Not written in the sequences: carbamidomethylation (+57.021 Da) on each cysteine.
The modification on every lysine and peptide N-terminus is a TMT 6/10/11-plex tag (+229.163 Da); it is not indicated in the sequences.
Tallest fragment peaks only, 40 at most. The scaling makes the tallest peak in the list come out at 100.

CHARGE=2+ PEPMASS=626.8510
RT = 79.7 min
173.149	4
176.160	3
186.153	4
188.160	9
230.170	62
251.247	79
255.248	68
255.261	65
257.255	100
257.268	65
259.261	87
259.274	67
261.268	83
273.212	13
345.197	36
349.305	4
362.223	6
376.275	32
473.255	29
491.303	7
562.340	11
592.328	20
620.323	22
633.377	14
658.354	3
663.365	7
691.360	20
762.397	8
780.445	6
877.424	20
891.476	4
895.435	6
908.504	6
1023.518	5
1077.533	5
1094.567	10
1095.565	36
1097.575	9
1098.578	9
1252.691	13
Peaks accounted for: 376.28 -> y1, 491.30 -> y2, 562.34 -> y3, 633.38 -> y4, 780.45 -> y5, 908.50 -> y6, 345.20 -> b1, 473.26 -> b2, 620.32 -> b3, 691.36 -> b4, 762.40 -> b5, 877.42 -> b6, 891.48 -> y6-NH3, 592.33 -> a3, 663.37 -> a4, 1252.69 -> precursor, 230.17 -> intact tag
Peptide call: DQFAADK
Confidence: 0.99
Modifications: only the fixed ones; Molecular formula: C50[13C]8H91N11[15N]2O17; Calculated mass: 1251.6865 Da

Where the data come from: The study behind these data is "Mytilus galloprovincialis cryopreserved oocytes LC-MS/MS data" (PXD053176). organism=Mytilus galloprovincialis. Experimental condition: material: oocytes; multiplexed conditions: seawater control, DMSO 1.5 M, ethylene glycol 1.5 M, each cryoprotectant with flash freezing or monitored slow freezing; fraction: 3. Enzymatic digestion was performed using trypsin. Note that the instrument was LTQ Orbitrap Elite.